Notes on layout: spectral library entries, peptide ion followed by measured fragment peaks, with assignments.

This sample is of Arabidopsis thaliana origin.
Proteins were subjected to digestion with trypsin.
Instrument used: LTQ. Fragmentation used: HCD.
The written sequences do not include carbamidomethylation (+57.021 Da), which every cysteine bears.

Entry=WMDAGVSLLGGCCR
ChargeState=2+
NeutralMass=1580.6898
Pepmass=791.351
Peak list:
101.071 9 | 104.053 8 M immonium | 110.071 11 | 120.081 37 | 129.102 19 | 130.065 21 | 130.086 8 | 132.081 8
136.075 29 | 144.081 8 | 147.113 16 | 149.070 38 | 156.076 17 | 159.091 100 W immonium | 170.060 21 | 173.128 7
175.119 16 y1 | 183.149 26 | 200.139 11 | 211.144 36 | 218.099 21 | 225.101 7 | 228.134 11 int. AGV | 235.143 10
242.128 19 | 244.091 8 int. DAG | 260.196 11 | 273.105 8 | 290.131 52 a2 | 301.098 8 | 315.165 9 int. AGVS | 318.124 17 b2
318.177 6 | 325.174 7 | 343.160 12 int. DAGV | 385.180 8 | 398.116 9 | 416.127 30 | 433.153 28 b3 | 484.249 8
529.237 9 | 544.184 8 | 550.273 11 | 552.199 15 y4 | 561.213 6 b5 | 609.221 75 y5 | 611.216 7 | 649.342 14
678.395 9 | 722.306 48 y6 | 734.360 9 | 734.861 11 | 835.390 24 y7 | 873.485 8 | 922.421 96 y8 | 1021.494 19 y9
1078.512 42 y10 | 1110.508 8 | 1149.551 25 y11 | 1257.583 7 | 1258.576 9 | 1264.574 52 y12 | 1395.618 7 y13 | 1396.626 7 y13 M+1
Confidence in the match: 99%

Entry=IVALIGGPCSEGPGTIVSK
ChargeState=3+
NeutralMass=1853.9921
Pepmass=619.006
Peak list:
102.055 22 E immonium | 110.071 24 | 120.081 92 | 122.081 26 | 129.102 39 y1-H2O | 130.065 22 | 130.086 15 y1-NH3 | 133.043 13 C(cam) immonium
133.060 39 | 136.076 100 | 143.118 15 | 147.113 38 y1 | 155.081 12 | 157.096 20 | 159.091 86 | 159.112 45
173.128 13 | 175.119 28 | 183.112 12 | 183.148 20 | 185.091 25 | 185.164 38 a2 | 187.107 26 | 199.180 14
201.123 23 | 204.133 12 | 211.143 28 | 213.087 12 | 213.160 33 b2 | 215.138 17 y4-NH3^2 | 217.081 14 | 227.174 13
228.134 14 int. IGG | 234.145 18 y2 | 244.090 20 | 251.101 28 | 262.150 18 | 276.166 12 | 284.196 43 b3 | 294.180 14
324.227 26 | 329.183 11 | 333.216 15 y3 | 351.211 15 y7^2 | 369.286 11 a4 | 397.282 21 b4 | 437.312 11 | 463.255 24
504.277 48 | 528.281 13 | 610.324 15 | 616.302 11 y12^2 | 701.422 21 y7 | 712.362 17 | 747.378 15 | 750.453 36
758.441 24 y8 | 775.412 11 | 782.407 19 | 834.417 17 | 835.409 16 | 938.447 18 | 961.508 13 | 1051.560 12
Confidence in the match: 99%

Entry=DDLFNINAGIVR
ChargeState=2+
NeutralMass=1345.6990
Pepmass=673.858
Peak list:
101.071 9 | 110.071 20 | 120.081 68 F immonium | 129.102 11 | 130.065 6 | 136.076 29 | 143.118 13 | 147.113 11
156.077 24 | 157.133 15 | 159.091 24 | 166.086 8 | 169.133 6 | 171.113 6 | 173.128 21 | 175.119 27 y1
182.081 10 | 183.113 8 | 183.149 15 | 185.056 6 | 185.128 15 | 185.165 15 | 197.128 7 | 199.180 7
200.139 9 | 201.123 57 | 203.066 8 a2 | 211.144 22 | 213.160 14 | 216.098 6 | 217.134 14 | 227.175 6
228.135 11 | 229.118 31 | 231.061 30 b2 | 233.165 9 | 243.133 19 | 245.128 9 | 246.126 10 | 257.159 7 y2-NH3
262.118 11 | 269.187 8 | 274.187 12 y2 | 314.207 100 | 316.150 15 a3 | 342.205 8 | 344.145 46 b3 | 360.214 9
375.203 6 int. LFN | 385.281 8 | 413.168 6 | 413.275 18 | 444.294 15 y4 | 495.208 8 | 515.330 16 y5 | 629.372 66 y6
717.363 7 | 718.353 6 | 742.456 31 y7 | 856.499 65 y8 | 931.550 6 | 986.535 6 y9-NH3 | 989.409 14 | 1003.568 33 y9
Confidence in the match: 99%